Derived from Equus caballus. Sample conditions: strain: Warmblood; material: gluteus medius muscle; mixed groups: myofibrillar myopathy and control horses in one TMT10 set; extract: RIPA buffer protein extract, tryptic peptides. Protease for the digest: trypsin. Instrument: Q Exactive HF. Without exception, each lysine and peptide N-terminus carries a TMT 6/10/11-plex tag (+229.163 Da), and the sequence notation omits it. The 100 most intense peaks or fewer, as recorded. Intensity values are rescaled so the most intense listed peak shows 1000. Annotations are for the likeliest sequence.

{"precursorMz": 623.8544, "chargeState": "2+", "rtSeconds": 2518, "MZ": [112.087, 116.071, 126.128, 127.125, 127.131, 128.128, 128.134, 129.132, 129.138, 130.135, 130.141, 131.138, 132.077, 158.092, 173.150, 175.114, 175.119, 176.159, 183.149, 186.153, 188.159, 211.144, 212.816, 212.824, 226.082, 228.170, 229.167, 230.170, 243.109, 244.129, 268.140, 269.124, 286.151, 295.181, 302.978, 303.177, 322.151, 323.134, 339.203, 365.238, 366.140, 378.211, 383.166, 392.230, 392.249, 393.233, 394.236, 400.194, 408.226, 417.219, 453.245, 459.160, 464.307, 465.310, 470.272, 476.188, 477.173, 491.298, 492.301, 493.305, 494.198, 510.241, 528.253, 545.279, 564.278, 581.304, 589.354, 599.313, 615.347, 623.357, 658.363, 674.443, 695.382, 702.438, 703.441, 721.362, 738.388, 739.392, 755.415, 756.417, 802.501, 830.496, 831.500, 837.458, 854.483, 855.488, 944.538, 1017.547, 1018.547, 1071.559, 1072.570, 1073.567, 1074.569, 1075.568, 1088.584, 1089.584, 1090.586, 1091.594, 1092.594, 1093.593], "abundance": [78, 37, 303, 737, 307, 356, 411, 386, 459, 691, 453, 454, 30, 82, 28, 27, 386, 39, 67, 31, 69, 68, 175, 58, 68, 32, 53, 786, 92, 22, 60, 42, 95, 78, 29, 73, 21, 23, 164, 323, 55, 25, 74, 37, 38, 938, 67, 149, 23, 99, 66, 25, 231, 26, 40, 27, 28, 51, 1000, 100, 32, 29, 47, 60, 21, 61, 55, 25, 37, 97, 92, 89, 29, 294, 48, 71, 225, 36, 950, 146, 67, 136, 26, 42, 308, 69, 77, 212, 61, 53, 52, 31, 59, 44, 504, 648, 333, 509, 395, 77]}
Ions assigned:
175.12,y1 +R
303.18,y2 +Q
417.22,y3 +N
545.28,y4 +Q
658.36,y5 +L
755.42,y6 +P
378.21,y6²⁺
854.48,y7 +V
393.23,b1 +Y
492.30,b2 +V
589.35,b3 +P
702.44,b4 +L
830.50,b5 +Q
944.54,b6 +N
158.09,y1-NH3
286.15,y2-NH3
400.19,y3-NH3
528.25,y4-NH3
738.39,y6-NH3
837.46,y7-NH3
365.24,a1
464.31,a2
674.44,a4
802.50,a5
615.35,precursor-NH3²⁺
183.15,int. PL-CO
211.14,int. PL
243.11,int. QN
339.20,int. PLQ
453.25,int. PLQN
581.30,int. PLQNQ
112.09,immonium R-NH3
230.17,cleaved tag
126.13,reporter
127.13,reporter
127.13,reporter
128.13,reporter
128.13,reporter
129.13,reporter
129.14,reporter
130.14,reporter
130.14,reporter
131.14,reporter
394.24,b1 M+1
465.31,a2 M+1
493.31,b2 M+1
703.44,b4 M+1
739.39,y6-NH3 M+1
756.42,y6 M+1
831.50,b5 M+1
855.49,y7 M+1
Leading candidate: YVPLQNQR
Confidence: very strong, 99%
Mods: only the fixed ones; Elemental formula: C53[13C]4H92N15[15N]O15; Calculated mass: 1245.7033 Da; Cleavages seen: 7 of 7; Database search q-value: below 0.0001; Source protein: Phosphorylase b kinase regulatory subunit (PHKB, F7CHY6); Position in protein: 479-486; Residues the ladder does not order: none